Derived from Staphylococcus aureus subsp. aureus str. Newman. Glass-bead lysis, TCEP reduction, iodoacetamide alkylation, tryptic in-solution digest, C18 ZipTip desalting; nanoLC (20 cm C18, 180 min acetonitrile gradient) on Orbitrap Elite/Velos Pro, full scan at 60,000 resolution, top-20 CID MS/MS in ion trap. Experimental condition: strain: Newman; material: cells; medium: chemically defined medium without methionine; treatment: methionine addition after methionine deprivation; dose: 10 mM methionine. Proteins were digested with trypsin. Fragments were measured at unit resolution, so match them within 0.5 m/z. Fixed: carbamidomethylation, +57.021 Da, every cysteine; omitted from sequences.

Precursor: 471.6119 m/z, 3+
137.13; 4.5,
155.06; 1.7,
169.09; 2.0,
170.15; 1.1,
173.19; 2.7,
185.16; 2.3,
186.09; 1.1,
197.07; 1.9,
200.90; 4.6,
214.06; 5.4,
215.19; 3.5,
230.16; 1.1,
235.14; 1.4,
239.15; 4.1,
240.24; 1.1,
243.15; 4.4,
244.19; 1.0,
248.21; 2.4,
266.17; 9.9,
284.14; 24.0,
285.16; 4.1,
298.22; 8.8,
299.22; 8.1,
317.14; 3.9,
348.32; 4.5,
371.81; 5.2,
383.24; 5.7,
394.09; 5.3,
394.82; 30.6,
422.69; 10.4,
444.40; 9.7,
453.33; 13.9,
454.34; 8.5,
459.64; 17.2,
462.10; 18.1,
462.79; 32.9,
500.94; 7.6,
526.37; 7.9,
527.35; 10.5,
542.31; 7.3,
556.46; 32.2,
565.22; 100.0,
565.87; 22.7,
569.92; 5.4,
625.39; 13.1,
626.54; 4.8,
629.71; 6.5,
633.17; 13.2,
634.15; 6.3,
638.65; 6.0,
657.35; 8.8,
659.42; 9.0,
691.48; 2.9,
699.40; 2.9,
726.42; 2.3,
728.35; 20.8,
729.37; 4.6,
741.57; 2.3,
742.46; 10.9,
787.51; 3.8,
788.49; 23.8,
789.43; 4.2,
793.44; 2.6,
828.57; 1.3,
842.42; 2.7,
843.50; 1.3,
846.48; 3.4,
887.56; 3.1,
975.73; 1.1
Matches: {"FK(+8.01)EIVPAK(+8.01)AEEK(+8.01)": "99%"}
Chemical formula: C46[13C]18H105N9[15N]6O19; Monoisotopic mass: 1411.8137 Da; Precursor mass error: +0.1 ppm; Backbone bonds with an ion: 5 of 11; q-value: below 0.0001; Protein match: UPF0223 protein NWMN_0963 (NWMN_0963, A6QFV3); Residues: 46-57; Organism: Staphylococcus aureus; Precursor neutral mass: 1411.814 Da
Marked peaks:
691.48 y6
788.49 y7
394.82 y7^2
887.56 y8
444.40 y8^2
633.17 y11^2
422.69 y11^3
526.37 b4
625.39 b5
793.44 b7
137.13 y1-18
266.17 b2-18 or y2-18
284.14 y2 or b2
556.46 b10-18^2 or y10-18^2
565.22 y10^2 or b10^2
626.54 b5 iso1
789.43 y7 iso1